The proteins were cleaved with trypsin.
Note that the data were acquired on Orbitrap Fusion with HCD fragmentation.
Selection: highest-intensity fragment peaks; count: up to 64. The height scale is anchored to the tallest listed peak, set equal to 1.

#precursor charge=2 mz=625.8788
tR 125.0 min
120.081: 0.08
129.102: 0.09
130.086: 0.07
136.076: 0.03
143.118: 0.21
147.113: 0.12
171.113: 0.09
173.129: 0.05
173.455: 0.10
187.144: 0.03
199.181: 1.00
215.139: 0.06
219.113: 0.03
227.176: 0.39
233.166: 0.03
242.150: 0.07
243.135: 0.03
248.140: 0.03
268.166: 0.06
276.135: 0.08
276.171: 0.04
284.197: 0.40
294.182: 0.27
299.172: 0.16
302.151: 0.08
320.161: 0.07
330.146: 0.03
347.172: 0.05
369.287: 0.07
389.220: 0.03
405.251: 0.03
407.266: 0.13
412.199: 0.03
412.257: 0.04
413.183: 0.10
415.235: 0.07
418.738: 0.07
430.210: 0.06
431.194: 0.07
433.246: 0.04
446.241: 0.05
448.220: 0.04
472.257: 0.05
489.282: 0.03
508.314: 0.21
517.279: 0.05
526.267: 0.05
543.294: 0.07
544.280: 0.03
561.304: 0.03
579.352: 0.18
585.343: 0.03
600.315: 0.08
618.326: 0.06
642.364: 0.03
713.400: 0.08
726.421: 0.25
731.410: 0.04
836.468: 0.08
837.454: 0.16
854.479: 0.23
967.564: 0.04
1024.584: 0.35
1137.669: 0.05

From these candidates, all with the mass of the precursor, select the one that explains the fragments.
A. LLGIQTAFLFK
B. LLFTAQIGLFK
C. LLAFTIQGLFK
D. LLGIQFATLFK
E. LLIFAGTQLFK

Select D (LLGIQFATLFK).

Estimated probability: 99%
Peaks accounted for:
ion	m/z
immonium F	120.08
y1-H2O	129.10
y1-NH3	130.09
internal LG-CO	143.12
y1	147.11
internal LG	171.11
internal TL-CO	187.14
a2	199.18
internal TL	215.14
internal FA	219.11
b2	227.18
internal IQ	242.15
internal QF-CO	248.14
internal QF	276.14
y2-H2O	276.17
b3	284.20
y2	294.18
internal GIQ	299.17
internal FAT-H2O	302.15
internal FAT	320.16
internal QFA	347.17
internal IQF	389.22
y3	407.27
internal LGIQ	412.26
y7-H2O 2+	418.74
internal FATL	433.25
internal GIQF	446.24
internal QFAT	448.22
y4	508.31
y5	579.35
y6	726.42
y7-H2O	836.47
y7-NH3	837.45
y7	854.48
y8	967.56
y9	1024.58
y10	1137.67